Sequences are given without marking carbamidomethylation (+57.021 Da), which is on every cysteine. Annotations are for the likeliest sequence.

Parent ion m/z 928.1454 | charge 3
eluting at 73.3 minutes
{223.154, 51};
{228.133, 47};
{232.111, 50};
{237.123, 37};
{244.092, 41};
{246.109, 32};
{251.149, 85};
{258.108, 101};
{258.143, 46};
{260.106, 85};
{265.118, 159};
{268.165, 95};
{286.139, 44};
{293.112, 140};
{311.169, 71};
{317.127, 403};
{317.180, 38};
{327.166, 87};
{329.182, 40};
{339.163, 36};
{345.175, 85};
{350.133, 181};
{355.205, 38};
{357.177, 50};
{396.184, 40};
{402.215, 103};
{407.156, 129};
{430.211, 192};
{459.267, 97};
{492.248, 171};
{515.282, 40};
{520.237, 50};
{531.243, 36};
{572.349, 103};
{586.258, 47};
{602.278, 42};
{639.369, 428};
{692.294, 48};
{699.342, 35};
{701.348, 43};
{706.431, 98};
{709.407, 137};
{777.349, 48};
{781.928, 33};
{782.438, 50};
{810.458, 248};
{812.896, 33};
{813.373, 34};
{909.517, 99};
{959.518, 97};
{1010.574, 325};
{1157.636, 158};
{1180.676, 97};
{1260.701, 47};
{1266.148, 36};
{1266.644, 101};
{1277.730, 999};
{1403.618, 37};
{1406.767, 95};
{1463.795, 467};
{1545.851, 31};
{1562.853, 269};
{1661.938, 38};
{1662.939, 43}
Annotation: y(4) (459.267); y(5) (572.349); y(6) (709.407); y(6)(2+) (355.205); y(7) (810.458); y(8) (909.517); y(9) (1010.574); y(11) (1180.676); y(12) (1277.730); y(12)(2+) (639.369); y(13) (1406.767); y(14) (1463.795); y(15) (1562.853); y(15)(2+) (781.928); y(16) (1661.938); b(2) (293.112); b(3) (350.133); b(4) (407.156); b(5) (520.237); b(8) (777.349); y(12)-NH3 (1260.701); y(15)-NH3 (1545.851); a(2) (265.118); a(5) (492.248); internal HL-CO (223.154); internal GGI (228.133); internal EGG (244.092); internal SSA (246.109); internal HL (251.149); internal GEA (258.108); internal AVS (258.143); internal PGI (268.165); internal VGE (286.139); internal AVSS (345.175); internal EGGI (357.177); y(16) 13C (1662.939)
Proposed sequence: YEGGIGEAVSSAVVGEPGITVTHLAVNR
Probability correct: 0.99
Residues the ladder does not order: Y1-E2, G6-A8, V9-A12, G18-I19, A25-R28

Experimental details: organism=Homo sapiens. Conditions of this sample: clinical group: rheumatoid arthritis; material: CD14+ monocytes; treatment: tocilizumab; time: 4 months; method: LC-MS/MS Q Exactive. Fragmentation mode: HCD.